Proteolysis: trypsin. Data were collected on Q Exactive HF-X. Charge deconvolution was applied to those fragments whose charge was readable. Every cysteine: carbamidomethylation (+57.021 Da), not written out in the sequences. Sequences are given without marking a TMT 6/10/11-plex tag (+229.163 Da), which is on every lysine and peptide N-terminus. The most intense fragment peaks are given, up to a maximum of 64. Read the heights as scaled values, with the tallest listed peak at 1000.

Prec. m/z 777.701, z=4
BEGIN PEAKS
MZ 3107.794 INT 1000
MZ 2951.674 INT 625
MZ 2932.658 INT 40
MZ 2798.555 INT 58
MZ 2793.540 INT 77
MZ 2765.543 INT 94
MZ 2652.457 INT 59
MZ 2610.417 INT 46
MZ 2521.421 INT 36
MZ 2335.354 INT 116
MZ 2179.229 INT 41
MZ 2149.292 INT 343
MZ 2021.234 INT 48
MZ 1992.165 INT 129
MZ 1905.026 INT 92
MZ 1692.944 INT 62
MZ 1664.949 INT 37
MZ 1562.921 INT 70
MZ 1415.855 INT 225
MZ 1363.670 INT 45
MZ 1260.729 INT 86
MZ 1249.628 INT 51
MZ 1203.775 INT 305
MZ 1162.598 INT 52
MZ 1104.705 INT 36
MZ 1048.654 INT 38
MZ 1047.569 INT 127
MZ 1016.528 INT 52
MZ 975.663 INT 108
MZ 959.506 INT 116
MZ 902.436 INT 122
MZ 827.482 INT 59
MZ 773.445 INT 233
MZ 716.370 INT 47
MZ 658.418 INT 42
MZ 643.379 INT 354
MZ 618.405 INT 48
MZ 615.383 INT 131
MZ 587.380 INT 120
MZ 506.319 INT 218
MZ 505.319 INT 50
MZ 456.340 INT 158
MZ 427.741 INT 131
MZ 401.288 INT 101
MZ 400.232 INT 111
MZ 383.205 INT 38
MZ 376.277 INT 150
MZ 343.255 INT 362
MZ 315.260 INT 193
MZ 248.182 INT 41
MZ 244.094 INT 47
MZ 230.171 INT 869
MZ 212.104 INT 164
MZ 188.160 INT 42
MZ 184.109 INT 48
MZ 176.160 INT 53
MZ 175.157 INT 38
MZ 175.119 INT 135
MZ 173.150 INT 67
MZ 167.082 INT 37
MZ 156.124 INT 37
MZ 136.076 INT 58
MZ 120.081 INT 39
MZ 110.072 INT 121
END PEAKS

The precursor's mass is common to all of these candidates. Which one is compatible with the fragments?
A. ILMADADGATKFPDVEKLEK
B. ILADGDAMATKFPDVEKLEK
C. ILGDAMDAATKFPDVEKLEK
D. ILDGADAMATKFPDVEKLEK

A - ILMADADGATKFPDVEKLEK. Matched b and y ions per candidate: 23 for A, 17 for B, 18 for C and 18 for D.

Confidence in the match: 99%
Marked peaks:
- 120.081: imm F
- 230.171: whole tag
- 244.094: int(ADG)
- 315.260: a1+
- 343.255: b1+
- 376.277: y1+
- 456.340: b2+
- 505.319: y2+
- 587.380: b3+
- 618.405: y3+
- 658.418: b4+
- 773.445: b5+
- 959.506: b7+
- 975.663: y4+
- 1016.528: b8+
- 1104.705: y5+
- 1203.775: y6+
- 1415.855: y8+
- 1562.921: y9+
- 1664.949: a12+
- 1692.944: b12+
- 1905.026: b14+
- 2021.234: y11+
- 2149.292: y13+
- 2335.354: y15+
- 2521.421: y17+
- 2652.457: y18+
- 2765.543: y19+
- 3107.794: parent+